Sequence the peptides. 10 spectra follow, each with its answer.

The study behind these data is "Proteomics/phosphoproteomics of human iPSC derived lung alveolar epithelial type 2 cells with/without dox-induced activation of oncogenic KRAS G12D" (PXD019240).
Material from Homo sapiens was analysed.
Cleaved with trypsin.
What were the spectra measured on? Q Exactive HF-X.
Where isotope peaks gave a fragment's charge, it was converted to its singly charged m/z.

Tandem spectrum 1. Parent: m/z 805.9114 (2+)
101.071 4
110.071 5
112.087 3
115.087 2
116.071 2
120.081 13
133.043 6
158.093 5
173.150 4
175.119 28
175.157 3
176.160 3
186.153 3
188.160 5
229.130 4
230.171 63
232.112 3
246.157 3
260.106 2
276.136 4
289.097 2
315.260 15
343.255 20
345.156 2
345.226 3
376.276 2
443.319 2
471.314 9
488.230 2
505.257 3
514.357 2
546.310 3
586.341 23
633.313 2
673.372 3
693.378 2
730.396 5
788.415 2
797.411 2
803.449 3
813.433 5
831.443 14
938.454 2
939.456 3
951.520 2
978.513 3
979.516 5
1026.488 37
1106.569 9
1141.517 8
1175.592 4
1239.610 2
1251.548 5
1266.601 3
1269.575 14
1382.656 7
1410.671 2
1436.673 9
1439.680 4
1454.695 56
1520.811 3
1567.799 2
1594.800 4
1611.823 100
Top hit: (+229.16)-LQDSGTFQC(+57.02)VAR
P(correct): 99%
Molecular formula: C65[13C]4H112N19[15N]O22S
Species: Homo sapiens
Measured neutral mass: 1609.808 Da
Marked peaks: 101.07 -> imm. Q | 112.09 -> imm. R-NH3 | 120.08 -> imm. F | 133.04 -> imm. C(cam) | 158.09 -> y1-NH3+ | 175.12 -> y1+ | 229.13 -> y2-NH3+ | 230.17 -> tag ion | 246.16 -> y2+ | 315.26 -> a1+ | 343.26 -> b1+ | 345.23 -> y3+ | 443.32 -> a2+ | 471.31 -> b2+ | 488.23 -> y4-NH3+ | 505.26 -> y4+ | 586.34 -> b3+ | 633.31 -> y5+ | 673.37 -> b4+ | 730.40 -> b5+ | 803.45 -> a6+ | 813.43 -> b6-H2O+ | 831.44 -> b6+ | 938.45 -> y8+ | 978.51 -> b7+ | 1106.57 -> b8+ | 1251.55 -> y11-NH3+ | 1266.60 -> b9+

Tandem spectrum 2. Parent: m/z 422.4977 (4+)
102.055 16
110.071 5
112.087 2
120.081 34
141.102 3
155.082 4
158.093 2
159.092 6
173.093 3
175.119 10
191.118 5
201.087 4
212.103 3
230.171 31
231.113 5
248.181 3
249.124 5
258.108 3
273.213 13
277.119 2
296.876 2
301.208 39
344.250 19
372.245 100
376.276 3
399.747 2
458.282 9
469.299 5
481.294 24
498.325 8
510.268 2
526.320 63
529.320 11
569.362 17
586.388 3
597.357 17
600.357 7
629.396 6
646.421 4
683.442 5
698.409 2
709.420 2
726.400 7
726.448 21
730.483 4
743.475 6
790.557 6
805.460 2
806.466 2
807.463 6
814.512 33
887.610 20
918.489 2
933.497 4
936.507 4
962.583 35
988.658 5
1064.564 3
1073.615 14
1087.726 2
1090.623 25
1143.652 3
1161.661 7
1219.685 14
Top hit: (+229.16)-AAPGAEFAPNK(+229.16)R
P(correct): 99%
Molecular formula: C70[13C]8H125N19[15N]2O20
Species: Homo sapiens
Measured neutral mass: 1685.962 Da
Marked peaks: 102.06 -> imm. E | 112.09 -> imm. R-NH3 | 120.08 -> imm. F | 155.08 -> int(PG) | 158.09 -> y1-NH3+ | 173.09 -> int(AE-CO) | 175.12 -> y1+ | 201.09 -> int(AE) | 212.10 -> int(PN) | 230.17 -> tag ion | 249.12 -> int(EF-CO) | 258.11 -> int(GAE) | 273.21 -> a1+ | 277.12 -> int(EF) | 301.21 -> b1+ | 344.25 -> a2+ | 372.25 -> b2+ | 469.30 -> b3+ | 481.29 -> y6++ | 498.33 -> a4+ | 526.32 -> b4+ | 569.36 -> a5+ | 597.36 -> b5+ | 629.40 -> y3-NH3+ | 646.42 -> y3+ | 698.41 -> a6+ | 726.40 -> b6+ | 726.45 -> y4-NH3+ | 743.48 -> y4+ | 814.51 -> y5+ | 1090.62 -> y7+ | 1143.65 -> y8-H2O+ | 1161.66 -> y8+

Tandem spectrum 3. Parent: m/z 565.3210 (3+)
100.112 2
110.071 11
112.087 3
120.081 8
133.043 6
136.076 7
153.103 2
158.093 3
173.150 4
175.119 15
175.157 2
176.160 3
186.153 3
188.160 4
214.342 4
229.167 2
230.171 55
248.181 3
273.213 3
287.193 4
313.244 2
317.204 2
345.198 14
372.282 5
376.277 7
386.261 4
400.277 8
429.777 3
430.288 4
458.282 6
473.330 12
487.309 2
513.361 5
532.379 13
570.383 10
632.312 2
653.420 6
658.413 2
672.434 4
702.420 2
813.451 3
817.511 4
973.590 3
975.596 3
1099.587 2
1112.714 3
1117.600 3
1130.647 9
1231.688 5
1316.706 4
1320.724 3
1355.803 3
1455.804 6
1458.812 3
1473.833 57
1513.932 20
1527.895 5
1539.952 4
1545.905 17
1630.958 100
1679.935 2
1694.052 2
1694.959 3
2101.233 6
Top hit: (+229.16)-GLLGM(+15.99)C(+57.02)VGEK(+229.16)R
P(correct): 90%
Molecular formula: C66[13C]8H130N18[15N]2O20S2
Species: Homo sapiens
Measured neutral mass: 1692.941 Da
Marked peaks: 112.09 -> imm. R-NH3 | 133.04 -> imm. C(cam) | 158.09 -> y1-NH3+ | 175.12 -> y1+ | 230.17 -> tag ion | 287.19 -> b1+ | 372.28 -> a2+ | 400.28 -> b2+ | 513.36 -> b3+ | 532.38 -> y2+ | 570.38 -> b4+ | 653.42 -> b5-CH4SO+ | 813.45 -> b6-CH4SO+ | 817.51 -> y5+ | 1117.60 -> y8-CH4SO+

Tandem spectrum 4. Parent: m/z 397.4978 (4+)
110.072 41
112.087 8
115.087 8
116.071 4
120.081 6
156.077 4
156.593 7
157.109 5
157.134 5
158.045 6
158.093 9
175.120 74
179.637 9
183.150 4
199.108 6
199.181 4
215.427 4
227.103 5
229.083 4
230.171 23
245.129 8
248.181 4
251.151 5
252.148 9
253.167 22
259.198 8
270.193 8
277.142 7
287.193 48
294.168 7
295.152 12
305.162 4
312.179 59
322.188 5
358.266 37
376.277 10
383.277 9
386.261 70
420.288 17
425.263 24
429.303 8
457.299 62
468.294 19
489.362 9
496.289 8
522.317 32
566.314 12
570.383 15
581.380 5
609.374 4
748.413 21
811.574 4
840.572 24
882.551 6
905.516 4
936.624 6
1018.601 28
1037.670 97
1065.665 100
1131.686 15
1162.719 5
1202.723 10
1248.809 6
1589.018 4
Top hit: (+229.16)-GVALLRPEPLHR
P(correct): 99%
Molecular formula: C69[13C]4H124N21[15N]O17
Species: Homo sapiens
Measured neutral mass: 1585.962 Da
Marked peaks: 110.07 -> imm. H | 112.09 -> imm. R-NH3 | 156.59 -> y2++ | 157.11 -> y1-H2O+ | 158.09 -> y1-NH3+ | 175.12 -> y1+ | 199.11 -> int(PE-CO) | 227.10 -> int(PE) | 230.17 -> tag ion | 251.15 -> int(LH) | 259.20 -> a1+ | 270.19 -> int(LR) | 287.19 -> b1+ | 294.17 -> y2-H2O+ | 295.15 -> y2-NH3+ | 312.18 -> y2+ | 358.27 -> a2+ | 383.28 -> int(LLR) | 386.26 -> b2+ | 420.29 -> b6++ | 425.26 -> y3+ | 429.30 -> a3+ | 457.30 -> b3+ | 496.29 -> int(LRPE) | 522.32 -> y4+ | 570.38 -> b4+ | 748.41 -> y6+ | 936.62 -> b7+ | 1037.67 -> a8+ | 1065.67 -> b8+ | 1162.72 -> b9+

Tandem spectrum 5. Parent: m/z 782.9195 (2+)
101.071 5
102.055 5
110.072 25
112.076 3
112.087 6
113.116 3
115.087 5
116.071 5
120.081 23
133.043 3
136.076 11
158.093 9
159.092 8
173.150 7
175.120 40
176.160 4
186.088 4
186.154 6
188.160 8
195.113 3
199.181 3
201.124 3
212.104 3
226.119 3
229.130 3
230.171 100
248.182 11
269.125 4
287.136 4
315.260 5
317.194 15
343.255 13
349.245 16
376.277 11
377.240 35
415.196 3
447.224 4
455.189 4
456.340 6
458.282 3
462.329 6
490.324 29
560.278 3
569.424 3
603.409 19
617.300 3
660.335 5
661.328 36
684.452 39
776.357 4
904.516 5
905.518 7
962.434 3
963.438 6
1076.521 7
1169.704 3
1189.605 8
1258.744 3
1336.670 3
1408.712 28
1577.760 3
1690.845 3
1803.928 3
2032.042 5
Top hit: (+229.16)-FLIWDTAGQER
P(correct): 99%
Molecular formula: C69[13C]4H110N17[15N]O20
Measured neutral mass: 1563.824 Da
Marked peaks: 101.07 -> imm. Q | 102.06 -> imm. E | 112.09 -> imm. R-NH3 | 120.08 -> imm. F | 158.09 -> y1-NH3+ | 159.09 -> imm. W | 175.12 -> y1+ | 230.17 -> tag ion | 287.14 -> y2-NH3+ | 349.25 -> a1+ | 377.24 -> b1+ | 415.20 -> y3-NH3+ | 462.33 -> a2+ | 490.32 -> b2+ | 560.28 -> y5+ | 603.41 -> b3+ | 661.33 -> y6+ | 776.36 -> y7+ | 904.52 -> b5+ | 962.43 -> y8+

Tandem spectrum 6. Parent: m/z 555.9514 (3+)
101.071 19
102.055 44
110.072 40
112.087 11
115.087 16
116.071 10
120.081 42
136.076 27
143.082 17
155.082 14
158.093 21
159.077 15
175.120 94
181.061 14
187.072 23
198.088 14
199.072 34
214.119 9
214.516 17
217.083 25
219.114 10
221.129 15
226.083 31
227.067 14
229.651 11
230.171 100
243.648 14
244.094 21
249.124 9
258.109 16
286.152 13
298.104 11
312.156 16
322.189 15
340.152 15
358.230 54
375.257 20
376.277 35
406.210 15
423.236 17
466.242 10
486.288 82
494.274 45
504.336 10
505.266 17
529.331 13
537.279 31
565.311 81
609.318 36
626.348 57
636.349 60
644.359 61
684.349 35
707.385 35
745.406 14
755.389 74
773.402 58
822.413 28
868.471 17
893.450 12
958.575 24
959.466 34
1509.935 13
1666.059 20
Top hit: (+229.16)-QQASEADAAAATFR
P(correct): 99%
Molecular formula: C67[13C]4H113N20[15N]O25
Species: Homo sapiens
Measured neutral mass: 1664.832 Da
Marked peaks: 101.07 -> imm. Q | 102.06 -> imm. E | 112.09 -> imm. R-NH3 | 115.09 -> int(AA-CO) | 120.08 -> imm. F | 143.08 -> int(AA) | 158.09 -> y1-NH3+ | 159.08 -> int(AS) | 175.12 -> y1+ | 187.07 -> int(AD) | 199.07 -> int(SE-H2O) | 214.12 -> int(AAA) | 217.08 -> int(SE) | 221.13 -> int(TF-CO) | 230.17 -> tag ion | 249.12 -> int(TF) | 258.11 -> int(ADA) | 322.19 -> y2+ | 358.23 -> b1+ | 406.21 -> y3-NH3+ | 423.24 -> y3+ | 486.29 -> b2+ | 494.27 -> y4+ | 529.33 -> a3+ | 565.31 -> y5+ | 626.35 -> b4-H2O+ | 636.35 -> y6+ | 644.36 -> b4+ | 707.39 -> y7+ | 745.41 -> a5+ | 755.39 -> b5-H2O+ | 773.40 -> b5+ | 822.41 -> y8+ | 893.45 -> y9+ | 959.47 -> b7+

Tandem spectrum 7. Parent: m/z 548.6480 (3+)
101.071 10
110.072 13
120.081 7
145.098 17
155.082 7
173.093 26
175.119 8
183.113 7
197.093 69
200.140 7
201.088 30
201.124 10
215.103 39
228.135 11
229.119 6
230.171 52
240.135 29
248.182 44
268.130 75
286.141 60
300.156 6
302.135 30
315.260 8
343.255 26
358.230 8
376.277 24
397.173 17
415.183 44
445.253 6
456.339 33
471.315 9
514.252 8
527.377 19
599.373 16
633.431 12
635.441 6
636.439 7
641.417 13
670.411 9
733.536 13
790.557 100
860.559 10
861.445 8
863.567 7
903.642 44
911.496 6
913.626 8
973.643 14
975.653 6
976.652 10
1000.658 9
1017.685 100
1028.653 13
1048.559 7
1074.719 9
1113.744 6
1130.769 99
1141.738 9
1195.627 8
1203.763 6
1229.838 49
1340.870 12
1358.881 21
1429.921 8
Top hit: (+229.16)-QLQALSSELAQAR
P(correct): 90%
Molecular formula: C67[13C]4H123N20[15N]O23
Species: Homo sapiens
Measured neutral mass: 1642.922 Da
Marked peaks: 101.07 -> imm. Q | 175.12 -> y1+ | 230.17 -> tag ion | 358.23 -> b1+ | 445.25 -> y4+ | 471.32 -> b2+ | 599.37 -> b3+ | 670.41 -> b4+ | 861.45 -> y8+

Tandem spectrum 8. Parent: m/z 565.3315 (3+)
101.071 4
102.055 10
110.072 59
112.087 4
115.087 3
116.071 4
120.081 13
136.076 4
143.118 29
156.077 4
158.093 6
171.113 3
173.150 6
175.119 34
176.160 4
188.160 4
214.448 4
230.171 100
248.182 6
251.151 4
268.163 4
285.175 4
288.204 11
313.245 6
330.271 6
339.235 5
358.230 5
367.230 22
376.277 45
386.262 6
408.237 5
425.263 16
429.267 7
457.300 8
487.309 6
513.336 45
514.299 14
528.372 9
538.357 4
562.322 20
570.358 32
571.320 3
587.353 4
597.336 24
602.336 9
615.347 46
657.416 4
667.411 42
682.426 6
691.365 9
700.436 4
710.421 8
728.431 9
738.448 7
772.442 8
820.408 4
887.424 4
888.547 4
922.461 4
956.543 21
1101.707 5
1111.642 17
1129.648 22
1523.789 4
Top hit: (+229.16)-HFTILDAPGHK(+229.16)
P(correct): 99%
Molecular formula: C73[13C]8H126N18[15N]2O19
Measured neutral mass: 1692.973 Da
Marked peaks: 110.07 -> imm. H | 120.08 -> imm. F | 230.17 -> tag ion | 339.24 -> a1+ | 367.23 -> b1+ | 376.28 -> y1+ | 513.34 -> y2+ | 514.30 -> b2+ | 570.36 -> y3+ | 587.35 -> a3+ | 597.34 -> b3-H2O+ | 615.35 -> b3+ | 667.41 -> y4+ | 700.44 -> a4+ | 710.42 -> b4-H2O+ | 728.43 -> b4+ | 738.45 -> y5+ | 956.54 -> b6+

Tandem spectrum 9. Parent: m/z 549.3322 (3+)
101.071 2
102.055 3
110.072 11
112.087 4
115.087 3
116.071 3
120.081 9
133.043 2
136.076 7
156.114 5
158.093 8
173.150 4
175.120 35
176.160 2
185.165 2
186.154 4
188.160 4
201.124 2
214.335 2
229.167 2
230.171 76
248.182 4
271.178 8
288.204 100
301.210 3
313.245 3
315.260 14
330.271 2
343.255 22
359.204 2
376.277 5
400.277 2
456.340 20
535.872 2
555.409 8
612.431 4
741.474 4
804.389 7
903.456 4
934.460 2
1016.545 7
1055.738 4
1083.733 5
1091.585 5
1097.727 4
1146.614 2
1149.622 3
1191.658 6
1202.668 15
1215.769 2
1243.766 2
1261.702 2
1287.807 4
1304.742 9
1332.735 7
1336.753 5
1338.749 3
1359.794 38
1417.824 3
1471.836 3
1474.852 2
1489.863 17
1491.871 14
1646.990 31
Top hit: (+229.16)-ILVGNK(+229.16)C(+57.02)DLR
P(correct): 99%
Molecular formula: C66[13C]8H130N18[15N]2O19S
Species: Homo sapiens
Measured neutral mass: 1644.975 Da
Marked peaks: 112.09 -> imm. R-NH3 | 133.04 -> imm. C(cam) | 158.09 -> y1-NH3+ | 175.12 -> y1+ | 230.17 -> tag ion | 271.18 -> y2-NH3+ | 288.20 -> y2+ | 315.26 -> a1+ | 343.26 -> b1+ | 456.34 -> b2+ | 555.41 -> b3+ | 612.43 -> b4+ | 1055.74 -> a6+ | 1083.73 -> b6+ | 1091.59 -> y7+ | 1215.77 -> a7+ | 1243.77 -> b7+

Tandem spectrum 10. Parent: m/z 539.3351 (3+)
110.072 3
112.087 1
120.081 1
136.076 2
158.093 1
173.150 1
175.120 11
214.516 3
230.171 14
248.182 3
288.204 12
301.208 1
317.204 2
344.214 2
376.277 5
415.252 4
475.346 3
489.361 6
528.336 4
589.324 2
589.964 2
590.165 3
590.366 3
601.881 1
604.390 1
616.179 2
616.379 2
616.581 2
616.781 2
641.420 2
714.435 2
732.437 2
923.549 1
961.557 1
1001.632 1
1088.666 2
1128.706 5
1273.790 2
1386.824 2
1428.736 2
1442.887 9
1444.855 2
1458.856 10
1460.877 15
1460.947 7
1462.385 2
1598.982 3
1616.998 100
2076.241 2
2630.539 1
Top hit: (+229.16)-NALLSLAK(+229.16)GDR
P(correct): 90%
Molecular formula: C65[13C]8H128N18[15N]2O20
Species: Homo sapiens
Measured neutral mass: 1614.983 Da
Marked peaks: 112.09 -> imm. R-NH3 | 158.09 -> y1-NH3+ | 175.12 -> y1+ | 230.17 -> tag ion | 344.21 -> b1+ | 415.25 -> b2+ | 528.34 -> b3+ | 641.42 -> b4+ | 1088.67 -> y8+